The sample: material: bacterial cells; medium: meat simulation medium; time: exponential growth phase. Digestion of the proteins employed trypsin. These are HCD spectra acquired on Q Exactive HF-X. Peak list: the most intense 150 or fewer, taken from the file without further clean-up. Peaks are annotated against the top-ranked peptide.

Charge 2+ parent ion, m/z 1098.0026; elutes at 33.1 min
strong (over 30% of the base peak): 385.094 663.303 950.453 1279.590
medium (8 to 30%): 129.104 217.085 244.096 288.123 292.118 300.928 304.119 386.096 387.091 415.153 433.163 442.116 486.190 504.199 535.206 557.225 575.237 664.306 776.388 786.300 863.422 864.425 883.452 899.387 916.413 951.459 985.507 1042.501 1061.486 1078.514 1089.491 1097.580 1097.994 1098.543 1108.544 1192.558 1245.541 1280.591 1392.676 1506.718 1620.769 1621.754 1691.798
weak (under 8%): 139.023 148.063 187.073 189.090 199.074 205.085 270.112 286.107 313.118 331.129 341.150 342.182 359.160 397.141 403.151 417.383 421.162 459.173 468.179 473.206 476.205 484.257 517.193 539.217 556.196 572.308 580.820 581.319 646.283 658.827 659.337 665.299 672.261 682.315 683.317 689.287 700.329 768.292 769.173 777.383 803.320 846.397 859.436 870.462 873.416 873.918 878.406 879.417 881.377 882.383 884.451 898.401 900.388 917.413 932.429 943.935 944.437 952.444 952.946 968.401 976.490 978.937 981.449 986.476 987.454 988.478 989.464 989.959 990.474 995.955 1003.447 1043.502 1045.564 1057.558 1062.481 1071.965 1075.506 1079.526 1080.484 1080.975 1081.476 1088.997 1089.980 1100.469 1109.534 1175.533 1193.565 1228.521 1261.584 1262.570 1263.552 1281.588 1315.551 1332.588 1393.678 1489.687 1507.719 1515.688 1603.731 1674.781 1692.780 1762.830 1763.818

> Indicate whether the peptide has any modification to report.
No, there is none to report.

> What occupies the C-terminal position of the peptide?
E (glutamate).

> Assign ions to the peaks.
148.063 [y1] | 205.085 [y2] | 292.118 [y3] | 421.162 [y4] | 535.206 [y5] | 663.303 [y6] | 776.388 [y7] | 863.422 [y8] | 950.453 [y9] | 1078.514 [y10] | 1192.558 [y11] | 1279.590 [y12] | 1392.676 [y13] | 1506.718 [y14] | 1620.769 [y15] | 1691.798 [y16] | 846.397 [y16++] | 1762.830 [y17] | 217.085 [b2] | 304.119 [b3] | 433.163 [b4] | 504.199 [b5] | 575.237 [b6] | 689.287 [b7] | 803.320 [b8] | 916.413 [b9] | 1003.447 [b10] | 1245.541 [b12] | 1332.588 [b13] | 952.444 [b18++] | 995.955 [b19++] | 187.073 [y2-H2O] | 403.151 [y4-H2O] | 517.193 [y5-H2O] | 646.283 [y6-NH3] | 1061.486 [y10-NH3] | 1175.533 [y11-NH3] | 1261.584 [y12-H2O] | 1262.570 [y12-NH3] | 1489.687 [y14-NH3] | 1603.731 [y15-NH3] | 1674.781 [y16-NH3] | 873.416 [y17-NH3++] | 981.449 [y19-NH3++] | 199.074 [b2-H2O] | 286.107 [b3-H2O] | 415.153 [b4-H2O] | 486.190 [b5-H2O] | 557.225 [b6-H2O] | 672.261 [b7-NH3] | 786.300 [b8-NH3] | 898.401 [b9-H2O] | 899.387 [b9-NH3] | 1100.469 [b11-NH3] | 1228.521 [b12-NH3] | 1315.551 [b13-NH3] | 1515.688 [b15-NH3] | 879.417 [b17-NH3++] | 943.935 [b18-NH3++] | 987.454 [b19-NH3++] | 189.090 [a2] | 476.205 [a5] | 1088.997 [precursor-H2O++] | 1089.491 [precursor-NH3++] | 1097.994 [precursor++] | 244.096 [internal-NE] | 270.112 [internal-SEA-H2O] | 288.123 [internal-SEA] | 313.118 [internal-NES-H2O] | 331.129 [internal-NES] | 342.182 [internal-NNL] | 359.160 [internal-SEAA] | 664.306 [y6 isotope] | 864.425 [y8 isotope] | 873.918 [y17-NH3++ isotope] | 900.388 [b9-NH3 isotope] | 917.413 [b9 isotope] | 944.437 [b18-NH3++ isotope] | 951.459 [y9 isotope] | 952.946 [b18++ isotope] | 1062.481 [y10-NH3 isotope] | 1079.526 [y10 isotope] | 1193.565 [y11 isotope] | 1280.591 [y12 isotope] | 1281.588 [y12 2nd isotope] | 1393.678 [y13 isotope] | 1507.719 [y14 isotope]

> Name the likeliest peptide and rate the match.
SESEAANNLSNQSSLKNESGE (confidence 99%)

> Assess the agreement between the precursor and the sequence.
We calculate m/z 1097.9884, so the error is +13.0 ppm.

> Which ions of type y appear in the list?
y1, y2, y3, y4, y5, y6, y7, y8, y9, y10, y11, y12, y13, y14, y15, y16 and y17.

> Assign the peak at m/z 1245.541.
You are looking at b12 at m/z 1245.541, which corresponds to the first 12 residues (SESEAANNLSNQ), charge 1+.

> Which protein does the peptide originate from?
Transcription termination/antitermination protein NusA (nusA, A0AB35FXI8, Leuconostoc gelidum), residues 343 to 363.